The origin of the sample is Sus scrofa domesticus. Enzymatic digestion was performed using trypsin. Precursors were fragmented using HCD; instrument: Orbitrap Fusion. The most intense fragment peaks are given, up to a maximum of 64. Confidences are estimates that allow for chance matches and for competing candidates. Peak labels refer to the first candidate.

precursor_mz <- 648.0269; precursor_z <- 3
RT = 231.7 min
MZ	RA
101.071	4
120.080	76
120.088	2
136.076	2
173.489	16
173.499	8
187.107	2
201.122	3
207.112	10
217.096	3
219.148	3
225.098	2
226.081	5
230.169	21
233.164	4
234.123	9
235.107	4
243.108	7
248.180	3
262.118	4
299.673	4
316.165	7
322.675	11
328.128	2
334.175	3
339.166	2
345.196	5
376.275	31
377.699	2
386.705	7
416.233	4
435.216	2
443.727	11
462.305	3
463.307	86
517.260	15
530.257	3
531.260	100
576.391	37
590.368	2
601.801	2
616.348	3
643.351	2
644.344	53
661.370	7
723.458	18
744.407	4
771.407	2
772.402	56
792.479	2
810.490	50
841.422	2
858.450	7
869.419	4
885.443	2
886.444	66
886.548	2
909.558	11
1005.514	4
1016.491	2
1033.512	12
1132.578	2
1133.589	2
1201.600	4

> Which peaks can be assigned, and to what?
376.275 y1 +K[+229.1629]; 463.307 y2 +S; 576.391 y3 +I; 723.458 y4 +F; 810.490 y5 +S; 909.558 y6 +V; 345.196 b1 +[+229.1629]-D; 416.233 b2 +A; 531.260 b3 +D; 644.344 b4 +I; 772.402 b5 +Q; 886.444 b6 +N; 1033.512 b7 +F; 1132.578 b8 +V; 792.479 y5-H2O; 869.419 b6-NH3; 1016.491 b7-NH3; 1201.600 b9-H2O; 616.348 a4; 744.407 a5; 858.450 a6; 1005.514 a7; 187.107 internal VS; 201.122 internal IS; 207.112 internal SF-CO; 217.096 internal SF-H2O; 234.123 internal NF-CO; 235.107 internal SF; 243.108 internal QN; 262.118 internal NF; 316.165 internal FVS-H2O; 334.175 internal FVS; 101.071 imm(Q); 120.080 imm(F); 230.169 whole tag; 1133.589 b8+i

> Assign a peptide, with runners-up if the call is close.
[+229.1629]-DADIQNFVSFISK[+229.1629] - 99%

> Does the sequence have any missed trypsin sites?
No, none.

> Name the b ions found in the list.
b1, b2, b3, b4, b5, b6, b7 and b8.

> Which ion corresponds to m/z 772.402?
The ion b5 gives the peak at m/z 772.402; it corresponds to the first 5 residues (DADIQ), charge 1+.